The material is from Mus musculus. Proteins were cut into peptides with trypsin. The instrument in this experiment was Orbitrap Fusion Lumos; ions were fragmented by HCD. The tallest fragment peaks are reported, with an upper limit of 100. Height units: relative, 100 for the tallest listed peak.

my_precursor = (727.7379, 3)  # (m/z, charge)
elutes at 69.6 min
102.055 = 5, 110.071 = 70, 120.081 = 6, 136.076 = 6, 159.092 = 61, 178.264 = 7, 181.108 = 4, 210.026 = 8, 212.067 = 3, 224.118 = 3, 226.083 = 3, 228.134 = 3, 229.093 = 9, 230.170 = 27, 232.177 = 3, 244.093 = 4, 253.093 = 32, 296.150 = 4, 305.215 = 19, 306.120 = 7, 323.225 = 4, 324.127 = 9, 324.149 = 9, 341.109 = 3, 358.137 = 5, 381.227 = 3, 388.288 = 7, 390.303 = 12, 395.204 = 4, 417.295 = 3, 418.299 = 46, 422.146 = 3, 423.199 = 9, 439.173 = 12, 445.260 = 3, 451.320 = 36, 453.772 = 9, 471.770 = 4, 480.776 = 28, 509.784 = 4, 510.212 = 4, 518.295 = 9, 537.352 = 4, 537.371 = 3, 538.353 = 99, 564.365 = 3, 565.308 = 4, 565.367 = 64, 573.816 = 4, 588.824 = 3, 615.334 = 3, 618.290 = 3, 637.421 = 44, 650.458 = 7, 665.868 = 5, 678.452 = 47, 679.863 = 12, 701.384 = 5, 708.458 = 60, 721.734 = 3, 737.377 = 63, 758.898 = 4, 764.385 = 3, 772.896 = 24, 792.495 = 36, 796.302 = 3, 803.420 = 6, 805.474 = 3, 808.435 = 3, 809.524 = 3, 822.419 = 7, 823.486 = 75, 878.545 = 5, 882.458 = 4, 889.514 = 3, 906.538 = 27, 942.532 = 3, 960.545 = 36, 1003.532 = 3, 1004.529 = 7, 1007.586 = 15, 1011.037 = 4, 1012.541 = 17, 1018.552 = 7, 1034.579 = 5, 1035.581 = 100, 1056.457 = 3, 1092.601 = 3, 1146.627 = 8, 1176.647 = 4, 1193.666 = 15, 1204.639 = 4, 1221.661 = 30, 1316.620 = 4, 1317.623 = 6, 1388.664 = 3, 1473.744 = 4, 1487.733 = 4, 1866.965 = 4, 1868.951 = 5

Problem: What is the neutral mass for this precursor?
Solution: 2180.192 Da; that is (m/z − 1.00728) times 3.

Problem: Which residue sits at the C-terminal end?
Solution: Lysine [K].

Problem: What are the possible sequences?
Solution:
- [TMTpro]-LFINNEWHDAVSK[TMTpro]: 99%

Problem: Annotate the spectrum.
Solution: 451.320 = y1, 538.353 = y2, 637.421 = y3, 708.458 = y4, 823.486 = y5, 960.545 = y6, 480.776 = y6++, 1146.627 = y7, 573.816 = y7++, 882.458 = y12++, 418.299 = b1, 565.367 = b2, 678.452 = b3, 792.495 = b4, 906.538 = b5, 1035.581 = b6, 1221.661 = b7, 679.863 = b8++, 1473.744 = b9, 737.377 = b9++, 772.896 = b10++, 805.474 = y5-H2O, 942.532 = y6-H2O, 471.770 = y6-H2O++, 565.308 = y7-NH3++, 889.514 = b5-NH3, 1018.552 = b6-NH3, 1204.639 = b7-NH3, 764.385 = b10-NH3++, 390.303 = a1, 537.371 = a2, 650.458 = a3, 878.545 = a5, 1007.586 = a6, 1193.666 = a7, 721.734 = prec-H2O+++, 226.083 = int NE-H2O, 228.134 = int IN, 229.093 = int NN, 244.093 = int NE, 253.093 = int HD, 358.137 = int NNE, 423.199 = int HDAV, 439.173 = int WHD, 510.212 = int WHDA, 102.055 = Imm-E, 110.071 = Imm-H, 120.081 = Imm-F, 159.092 = Imm-W, 305.215 = intact tag

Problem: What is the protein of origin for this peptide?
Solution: Aldehyde dehydrogenase X, mitochondrial (Aldh1b1, Q9CZS1), residues 41 to 53.

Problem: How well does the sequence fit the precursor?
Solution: Referenced to the computed m/z of 727.7365, the error is +2.0 ppm.

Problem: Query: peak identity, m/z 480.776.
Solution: m/z 480.776 is due to y6++, that is, the last 6 residues (HDAVSK), charge 2+.